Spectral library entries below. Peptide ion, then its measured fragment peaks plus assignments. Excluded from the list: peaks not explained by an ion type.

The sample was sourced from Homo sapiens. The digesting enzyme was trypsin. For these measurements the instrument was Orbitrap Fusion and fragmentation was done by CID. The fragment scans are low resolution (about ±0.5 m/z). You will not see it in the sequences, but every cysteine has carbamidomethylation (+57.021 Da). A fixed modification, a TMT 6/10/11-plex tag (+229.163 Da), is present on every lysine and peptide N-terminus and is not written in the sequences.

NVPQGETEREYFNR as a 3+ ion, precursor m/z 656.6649
344.3 33 b1
415.3 23 y9(3+) or a2
436.2 9 y3
443.1 100 b2
444.2 14 b2+i
558.1 72 y8(2+)
599.2 30 y4
600.2 13 y4+i
621.3 39 b9(2+)
642.2 70 y10-NH3(2+) or y10-H2O(2+)
651.3 67 b4-NH3 or y10(2+)
668.3 10 b4
685.6 27 b10(2+)
725.3 15 b5
728.3 20 y5
729.3 7 y5+i
763.1 22 y12(2+)
767.1 28 b11(2+)
813.1 31 y13(2+)
840.6 42 b12(2+)
854.2 23 b6
897.3 67 b13(2+)
Match confidence: firm

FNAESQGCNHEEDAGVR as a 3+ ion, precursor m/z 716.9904
402.3 100 y4
403.2 29 y4+i
457.1 18 y8(2+)
491.2 7 b2
513.9 8 y9(2+)
517.4 13 y5
594.0 7 y10(2+)
646.3 23 y6
647.3 9 y6+i
688.1 45 b10(2+)
691.3 49 b4
692.4 17 b4+i
730.1 20 y13(2+)
752.6 36 b11(2+)
775.2 46 y7
776.2 19 y7+i
778.3 15 b5
817.0 22 b12(2+)
865.5 33 b13-H2O(2+)
874.1 82 b13(2+)
909.9 7 b14(2+)
938.7 31 b15(2+)
987.8 16 b16(2+)
Match confidence: firm

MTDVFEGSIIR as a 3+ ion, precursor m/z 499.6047
288.2 20 y2
411.2 59 y7(2+)
434.2 9 a2
476.9 100 b6(2+)
488.2 20 y4
545.3 80 y5
546.2 22 y5+i
577.2 16 b3
661.9 14 b10(2+)
674.3 34 y6
675.3 8 y6+i
676.2 76 b4
677.2 24 b4+i
823.3 27 b5
Match confidence: firm